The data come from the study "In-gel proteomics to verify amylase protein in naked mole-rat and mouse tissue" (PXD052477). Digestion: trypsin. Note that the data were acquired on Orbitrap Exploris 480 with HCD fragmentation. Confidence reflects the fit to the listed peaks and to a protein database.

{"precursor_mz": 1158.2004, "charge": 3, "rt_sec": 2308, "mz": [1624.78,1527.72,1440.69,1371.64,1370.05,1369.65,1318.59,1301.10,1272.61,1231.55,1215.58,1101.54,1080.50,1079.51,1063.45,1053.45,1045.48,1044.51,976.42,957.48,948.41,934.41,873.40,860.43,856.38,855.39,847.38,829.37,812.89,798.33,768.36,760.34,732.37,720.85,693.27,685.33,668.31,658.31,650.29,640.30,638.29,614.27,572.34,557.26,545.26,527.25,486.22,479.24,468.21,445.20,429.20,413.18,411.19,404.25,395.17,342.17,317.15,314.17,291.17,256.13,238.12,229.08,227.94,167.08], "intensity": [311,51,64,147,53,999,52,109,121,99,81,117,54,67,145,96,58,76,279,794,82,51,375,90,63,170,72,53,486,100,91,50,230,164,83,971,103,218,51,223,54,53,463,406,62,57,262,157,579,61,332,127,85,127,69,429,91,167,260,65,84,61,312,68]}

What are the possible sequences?
1. (+42.01)-ADLSGATQSPSVSSSSSGAEPSAPGGGGSPGAC(+57.02)PALGSK, high, 99%

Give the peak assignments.
1369.65 (y16), 685.33 (y16(2+)), 957.48 (y10), 468.21 (b5-18), 812.89 (y19(2+)), 572.34 (y6), 342.17 (b3), 557.26 (b6), 873.40 (b9), 429.20 (b4), 1624.78 (y19), 486.22 (b5), 291.17 (y3), 732.37 (y7), 640.30 (b7-18), 658.31 (b7), 855.39 (b9-18), 314.17 (a3), 720.85 (y17(2+)), 479.24 (y10(2+)), 413.18 (PGGGGS internal), 404.25 (y4), 1272.61 (y15), 1101.54 (y12), 317.15 (TQS internal), 768.36 (b8-18), 860.43 (y9), 411.19 (b4-18), 238.12 (PSA-18 internal), 1215.58 (y14), 1044.51 (y11), 256.13 (PSA internal), 1440.69 (y17), 545.26 (PSVSSS internal), 229.08 (b2), 1527.72 (y18)

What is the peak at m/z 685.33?
Ion y16(2+) is the peak at m/z 685.33: the last 16 residues (PGGGGSPGACPALGSK), charge 2+.

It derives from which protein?
Reticulon (Rtn3, A0AAX6TES4, Heterocephalus glaber), residues 2 to 40.

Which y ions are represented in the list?
y3, y4, y6, y7, y9, y10, y11, y12, y14, y15, y16, y17, y18 and y19.

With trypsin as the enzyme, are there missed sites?
The peptide contains none.